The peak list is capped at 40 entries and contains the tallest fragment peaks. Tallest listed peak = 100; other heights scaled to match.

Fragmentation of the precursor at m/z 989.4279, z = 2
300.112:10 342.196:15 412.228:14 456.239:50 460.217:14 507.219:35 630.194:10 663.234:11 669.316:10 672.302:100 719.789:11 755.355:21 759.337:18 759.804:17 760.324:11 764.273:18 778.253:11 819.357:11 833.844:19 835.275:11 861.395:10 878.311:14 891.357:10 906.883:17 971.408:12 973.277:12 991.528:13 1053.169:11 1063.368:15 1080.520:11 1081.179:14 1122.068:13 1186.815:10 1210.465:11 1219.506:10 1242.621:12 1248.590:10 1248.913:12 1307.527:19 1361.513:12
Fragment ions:
- b(3), 342.196
- b(4), 456.239
- y(3), 460.217
- internal PDFF, 507.219
- y(5), 672.302
- b(7), 755.355
- y(6), 759.337
- b(9)-H2O, 971.408
- b(11), 1219.506
Best hit: DILNPDSSM[+15.9949]ETSPDFFF (0.90)
Formula: C88H124N18O32S
Calculated mass: 1976.8350 Da
Explained intensity: 41%
Bonds covered: 6 of 16
Organism: Homo sapiens
Neutral mass: 1976.841 Da
Order not shown by the fragments: D1-L3, P5-S7, S8-T11, P13-D14

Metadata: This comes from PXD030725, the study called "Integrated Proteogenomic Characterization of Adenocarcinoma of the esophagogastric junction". Species of origin: Homo sapiens. Sample conditions: material: esophagogastric junction tissue. Protein cleavage by trypsin. Measurements were performed with autoflex as the instrument.